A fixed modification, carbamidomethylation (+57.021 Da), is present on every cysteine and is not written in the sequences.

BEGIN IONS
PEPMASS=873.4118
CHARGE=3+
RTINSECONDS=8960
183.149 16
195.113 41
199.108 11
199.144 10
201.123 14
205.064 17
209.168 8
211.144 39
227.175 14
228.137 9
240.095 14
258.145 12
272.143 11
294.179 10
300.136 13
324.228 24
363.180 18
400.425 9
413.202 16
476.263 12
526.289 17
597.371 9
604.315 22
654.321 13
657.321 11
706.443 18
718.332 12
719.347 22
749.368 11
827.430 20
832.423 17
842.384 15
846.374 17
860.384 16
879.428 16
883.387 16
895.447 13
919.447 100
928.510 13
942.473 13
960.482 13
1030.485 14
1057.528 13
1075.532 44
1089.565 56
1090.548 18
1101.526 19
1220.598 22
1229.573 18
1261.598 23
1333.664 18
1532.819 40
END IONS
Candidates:
#1 [Acetyl]-YTEHSTVGLAQQWDQLDQLGMR (55%)
#2 something unlisted (45%)
Neutral mass: 2617.214 Da
Fragment annotation:
258.145	internal TVG
363.180	y3
476.263	y4
604.315	y5
719.347	y6
832.423	y7
842.384	b7-18
860.384	b7
942.473	y8-18
960.482	y8
1030.485	b9
1057.528	y9-18
1075.532	y9
1101.526	b10
1229.573	b11
1261.598	y10

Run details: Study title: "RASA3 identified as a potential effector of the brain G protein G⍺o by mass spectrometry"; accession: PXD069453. Organism of origin: Mus musculus. The study asks whether activated Gαo directly binds effector proteins in the brain. Gαo complexes were immunopurified from mouse brain lysates pretreated with GDP or GTPγS, with control IgG immunoprecipitations as negative controls, in triplicate, and analysed by LC-MS/MS to find proteins enriched with active Gαo. The sample: material: whole brain lysate immunoprecipitate; treatment: anti-Gαo IP, GDP; dose: 100 µM nucleotide; extract: gel plug in-gel tryptic digest. Proteolysis was carried out with trypsin. Instrument: Q Exactive Plus; fragmentation: HCD.